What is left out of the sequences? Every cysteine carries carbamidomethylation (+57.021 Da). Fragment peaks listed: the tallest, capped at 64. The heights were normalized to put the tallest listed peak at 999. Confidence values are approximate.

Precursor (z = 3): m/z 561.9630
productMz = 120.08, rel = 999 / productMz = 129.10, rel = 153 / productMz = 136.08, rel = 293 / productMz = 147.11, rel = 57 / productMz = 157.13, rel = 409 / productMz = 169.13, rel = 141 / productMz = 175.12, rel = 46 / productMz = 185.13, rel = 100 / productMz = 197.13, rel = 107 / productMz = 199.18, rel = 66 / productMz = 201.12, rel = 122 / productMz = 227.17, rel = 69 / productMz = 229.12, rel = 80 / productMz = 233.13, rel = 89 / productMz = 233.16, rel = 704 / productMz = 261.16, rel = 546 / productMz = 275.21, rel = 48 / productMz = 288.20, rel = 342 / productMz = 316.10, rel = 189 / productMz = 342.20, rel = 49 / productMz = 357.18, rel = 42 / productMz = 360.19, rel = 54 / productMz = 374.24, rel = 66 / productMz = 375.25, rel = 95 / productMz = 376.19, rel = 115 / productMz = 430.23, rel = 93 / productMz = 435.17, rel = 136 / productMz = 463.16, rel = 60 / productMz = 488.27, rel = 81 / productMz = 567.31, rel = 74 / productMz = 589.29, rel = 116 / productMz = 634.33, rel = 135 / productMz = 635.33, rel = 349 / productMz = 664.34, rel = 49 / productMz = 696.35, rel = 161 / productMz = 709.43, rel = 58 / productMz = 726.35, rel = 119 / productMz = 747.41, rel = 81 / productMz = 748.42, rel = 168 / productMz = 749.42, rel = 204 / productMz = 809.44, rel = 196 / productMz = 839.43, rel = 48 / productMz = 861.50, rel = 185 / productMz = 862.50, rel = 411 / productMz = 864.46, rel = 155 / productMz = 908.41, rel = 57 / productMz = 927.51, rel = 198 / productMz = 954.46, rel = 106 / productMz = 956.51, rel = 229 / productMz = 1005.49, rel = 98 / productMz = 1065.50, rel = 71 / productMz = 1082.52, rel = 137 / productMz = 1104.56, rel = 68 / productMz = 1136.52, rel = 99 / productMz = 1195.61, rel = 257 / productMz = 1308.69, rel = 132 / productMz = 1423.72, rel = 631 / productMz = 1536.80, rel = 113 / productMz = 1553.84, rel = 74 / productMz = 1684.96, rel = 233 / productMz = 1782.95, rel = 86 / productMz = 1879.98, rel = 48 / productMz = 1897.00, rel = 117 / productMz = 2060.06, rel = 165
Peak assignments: y1 +R (175.12), y2 +I (288.20), y5 +GED (589.29), y6 +H (726.35), y7 +L (839.43), y8 +D (954.46), y9 +Q (1082.52), y10 +L (1195.61), y11 +I (1308.69), y12 +D (1423.72), y13 +L (1536.80), b2 +FL (261.16), b3 +D (376.19), y9-NH3 (1065.50), a2 (233.16), int(IL-CO) (199.18), int(LD-CO) (201.12), int(IL) (227.17), int(LD) (229.12), int(LDI) (342.20), int(LQD) (357.18), immonium F (120.08)
Call: FLDILQDLHGEDIR (prob. 99%)
PTMs: none; Molecular formula: C75H118N20O24; Precursor error: +2.6 ppm; Explained intensity: 46%; Order not fixed by the main ion series: G10-D12

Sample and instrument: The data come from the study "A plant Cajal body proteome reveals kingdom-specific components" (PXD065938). The biological source of the sample is Nicotiana benthamiana. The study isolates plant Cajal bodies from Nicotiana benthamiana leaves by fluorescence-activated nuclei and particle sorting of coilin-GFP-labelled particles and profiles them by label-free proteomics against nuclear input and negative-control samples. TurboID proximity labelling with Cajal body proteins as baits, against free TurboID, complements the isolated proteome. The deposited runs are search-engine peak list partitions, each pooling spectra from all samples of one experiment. Proteins were digested with trypsin. Where isotope peaks gave a fragment's charge, it was converted to its singly charged m/z.